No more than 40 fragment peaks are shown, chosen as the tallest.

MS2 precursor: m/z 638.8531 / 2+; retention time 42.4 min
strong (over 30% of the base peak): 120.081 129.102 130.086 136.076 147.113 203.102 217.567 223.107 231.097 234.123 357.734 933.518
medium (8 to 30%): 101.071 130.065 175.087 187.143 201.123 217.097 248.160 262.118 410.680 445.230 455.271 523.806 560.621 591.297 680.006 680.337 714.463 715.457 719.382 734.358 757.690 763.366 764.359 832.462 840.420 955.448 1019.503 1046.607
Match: TEITLKDDLTK 0.99
Modifications: none
Elemental formula: C55H97N13O21
Calculated mass: 1275.6922 Da
Precursor error: -0.4 ppm
Matched intensity: 39%
Bond coverage: 7 of 10
Taxon: Mus musculus
Order not fixed by the main ion series: T1-E2, D7-L9
Annotated peaks: y(1)-H2O = 129.102, y(1)-NH3 = 130.086, y(1) = 147.113, a(2) = 203.102, b(2) = 231.097, y(2) = 248.160, b(4) = 445.230, y(9)²⁺ = 523.806, y(5) = 591.297, y(6) = 719.382, y(8) = 933.518, y(9) = 1046.607

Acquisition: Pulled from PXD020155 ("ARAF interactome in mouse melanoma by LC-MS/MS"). The sample comes from Mus musculus. Conditions of this sample: strain: NRAS-mutated mouse melanoma cells; material: cultured melanoma cells; medium: HAM F-12 with 10% fetal bovine serum; extract: anti-ARAF immunoprecipitation, on-bead tryptic digest. The protease used was trypsin. The fragmentation method was HCD, and the measurements were made on Q Exactive HF-X.